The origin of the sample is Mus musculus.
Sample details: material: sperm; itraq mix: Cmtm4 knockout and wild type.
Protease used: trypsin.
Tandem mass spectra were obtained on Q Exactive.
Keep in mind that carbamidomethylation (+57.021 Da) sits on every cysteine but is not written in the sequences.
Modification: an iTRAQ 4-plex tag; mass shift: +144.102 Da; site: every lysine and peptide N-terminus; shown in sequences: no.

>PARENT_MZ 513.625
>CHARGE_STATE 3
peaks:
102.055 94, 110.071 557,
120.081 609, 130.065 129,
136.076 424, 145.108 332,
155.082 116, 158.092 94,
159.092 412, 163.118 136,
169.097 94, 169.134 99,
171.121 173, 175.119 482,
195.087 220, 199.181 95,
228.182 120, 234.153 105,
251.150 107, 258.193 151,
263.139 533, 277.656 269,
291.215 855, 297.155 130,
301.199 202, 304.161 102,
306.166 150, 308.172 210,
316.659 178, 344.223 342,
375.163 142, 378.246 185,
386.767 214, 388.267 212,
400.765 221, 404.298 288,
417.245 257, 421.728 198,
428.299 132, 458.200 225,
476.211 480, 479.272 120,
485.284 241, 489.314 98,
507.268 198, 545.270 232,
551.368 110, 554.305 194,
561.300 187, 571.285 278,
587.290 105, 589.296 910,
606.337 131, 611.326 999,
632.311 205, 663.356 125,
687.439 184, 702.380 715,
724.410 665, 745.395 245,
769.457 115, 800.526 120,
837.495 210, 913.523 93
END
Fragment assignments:
  175.12 y1
  304.16 y2
  417.25 y3
  554.31 y4
  277.66 y4 2+
  611.33 y5
  306.17 y5 2+
  724.41 y6
  837.50 y7
  375.16 b2
  476.21 b3
  589.30 b4
  702.38 b5
  158.09 y1-NH3
  458.20 b3-H2O
  571.29 b4-H2O
  561.30 a4
  195.09 int. GH
  251.15 int. HL
  308.17 int. IGH
  102.06 E immonium
  110.07 H immonium
  145.11 cleaved tag
Likeliest peptide: DDTLLLIGHLER
Conf.: 99%
Other candidates: nothing close
PTMs: only the fixed ones; Formula: C65[13C]3H115N18[15N]O21; Theoretical neutral mass: 1537.8586 Da; Cleavages seen: 10 of 11; From protein: MKIAA0225 protein (Nup205, Q6ZQG1); Position in protein: 303-314; Taxon: Mus musculus; Order not shown by the fragments: D1-D2